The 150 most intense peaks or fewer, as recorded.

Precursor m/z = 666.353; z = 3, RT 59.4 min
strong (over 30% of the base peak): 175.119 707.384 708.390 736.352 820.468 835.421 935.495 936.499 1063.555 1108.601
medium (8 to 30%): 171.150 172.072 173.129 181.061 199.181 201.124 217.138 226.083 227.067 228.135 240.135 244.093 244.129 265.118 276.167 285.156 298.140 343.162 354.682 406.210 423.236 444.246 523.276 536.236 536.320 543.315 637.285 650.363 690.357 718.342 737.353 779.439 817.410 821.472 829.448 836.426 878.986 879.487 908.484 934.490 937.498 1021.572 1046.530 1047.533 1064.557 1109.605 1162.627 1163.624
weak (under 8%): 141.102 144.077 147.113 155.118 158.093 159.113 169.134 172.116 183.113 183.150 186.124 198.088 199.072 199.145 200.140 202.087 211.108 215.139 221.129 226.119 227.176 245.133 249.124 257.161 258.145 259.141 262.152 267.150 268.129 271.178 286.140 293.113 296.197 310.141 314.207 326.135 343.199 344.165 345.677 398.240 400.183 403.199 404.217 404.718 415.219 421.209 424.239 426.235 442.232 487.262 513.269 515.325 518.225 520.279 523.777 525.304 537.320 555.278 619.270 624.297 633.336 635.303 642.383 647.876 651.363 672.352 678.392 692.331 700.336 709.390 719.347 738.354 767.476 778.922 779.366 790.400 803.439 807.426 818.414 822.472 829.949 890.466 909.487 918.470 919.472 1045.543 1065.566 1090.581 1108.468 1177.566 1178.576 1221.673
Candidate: YEKDTVVVQDLGNIFTR
Reliability: firm, 99%
Chemical formula: C89H141N23O29
Cleavages seen: 15 of 16
Source protein: Lysosomal protective protein (CTSA, P10619)
Residues: 291-307
Peaks accounted for: 144.077 int(GN-28), 158.093 y1-17, 171.150 int(VV-28), 172.072 int(GN), 173.129 int(TV-28), 175.119 y1, 183.113 int(TV-18), 199.145 int(VV), 200.140 int(VQ-28), 201.124 int(TV), 211.108 b3(2+), 221.129 int(FT-28), 228.135 int(VQ), 240.135 int(EK-18), 244.093 int(QD), 244.129 int(KD), 245.133 int(KD) isotope, 249.124 int(FT), 258.145 int(EK), 259.141 y2-17, 265.118 a2, 276.167 y2, 285.156 int(LGN), 286.140 int(DLG), 293.113 b2, 310.141 b5-18(2+), 343.162 int(VQD), 344.165 int(VQD) isotope, 398.240 int(LGNI), 400.183 int(DLGN), 403.199 b3-18, 406.210 y3-17, 415.219 int(DTVV), 421.209 b3, 423.236 y3, 424.239 y3 isotope, 442.232 int(VVQD), 444.246 int(KDTV), 518.225 b4-18, 523.276 y9-18(2+), 523.777 y9-18(2+) isotope, 536.236 b4, 536.320 y4, 537.320 y4 isotope, 619.270 b5-18, 633.336 y5-17, 637.285 b5, 650.363 y5, 651.363 y5 isotope, 690.357 y6-17, 707.384 y6, 708.390 y6 isotope, 709.390 y6 2nd isotope, 718.342 b6-18, 719.347 b6-18 isotope, 736.352 b6, 737.353 b6 isotope, 738.354 b6 2nd isotope, 803.439 y7-17, 807.426 a7, 817.410 b7-18, 818.414 b7-18 isotope, 820.468 y7, 821.472 y7 isotope, 822.472 y7 2nd isotope, 835.421 b7, 836.426 b7 isotope, 908.484 y16-18(2+), 918.470 y8-17, 919.472 y8-17 isotope, 934.490 b8, 935.495 y8, 936.499 y8 isotope, 937.498 y8 2nd isotope, 1045.543 y9-18, 1046.530 y9-17, 1047.533 y9-17 isotope, 1063.555 y9, 1064.557 y9 isotope, 1065.566 y9 2nd isotope, 1162.627 y10, 1163.624 y10 isotope, 1177.566 b10, 1178.576 b10 isotope

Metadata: Sample origin: Homo sapiens. Sample details: strain: MDA-MB-231; material: conditioned medium (secretome); health: breast cancer; time: 48 h conditioning. Digest: trypsin. Which instrument? Q Exactive HF.